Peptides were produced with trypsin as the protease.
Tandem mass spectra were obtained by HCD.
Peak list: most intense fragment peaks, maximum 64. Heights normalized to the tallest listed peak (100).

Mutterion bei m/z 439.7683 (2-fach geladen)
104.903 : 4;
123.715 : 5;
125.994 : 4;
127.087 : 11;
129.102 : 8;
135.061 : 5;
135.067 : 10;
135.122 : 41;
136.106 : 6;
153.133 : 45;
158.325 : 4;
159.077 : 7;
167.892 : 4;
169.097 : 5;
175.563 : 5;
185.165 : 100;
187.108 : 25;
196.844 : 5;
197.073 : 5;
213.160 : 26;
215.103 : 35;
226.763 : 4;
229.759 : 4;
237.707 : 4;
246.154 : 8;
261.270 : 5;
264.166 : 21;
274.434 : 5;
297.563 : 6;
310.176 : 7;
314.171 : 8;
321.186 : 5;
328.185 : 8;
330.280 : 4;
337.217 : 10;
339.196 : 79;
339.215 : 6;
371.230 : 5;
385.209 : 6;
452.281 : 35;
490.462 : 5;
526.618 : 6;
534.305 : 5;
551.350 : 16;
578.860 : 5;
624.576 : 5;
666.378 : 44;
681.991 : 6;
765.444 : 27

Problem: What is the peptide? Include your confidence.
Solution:
1. IVDVIGEK(+6.02) (99%)

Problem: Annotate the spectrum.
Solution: {"135.122": "y1-H2O", "136.106": "y1-NH3", "153.133": "y1", "185.165": "a2", "187.108": "int. VD-CO", "213.160": "b2", "215.103": "int. VD", "264.166": "y2-H2O", "310.176": "b3-H2O", "314.171": "int. VDV", "321.186": "y3-H2O", "328.185": "b3", "339.196": "y3", "385.209": "int. DVIG", "452.281": "y4", "551.350": "y5", "666.378": "y6", "765.444": "y7"}

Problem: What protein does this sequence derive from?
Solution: cAMP-dependent protein kinase type II-alpha regulatory subunit (Prkar2a, P12367), residues 270 to 277.

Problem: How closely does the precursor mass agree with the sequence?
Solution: Theoretical m/z = 439.7681, thus error = +0.5 ppm.

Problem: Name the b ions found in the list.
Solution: b2 and b3.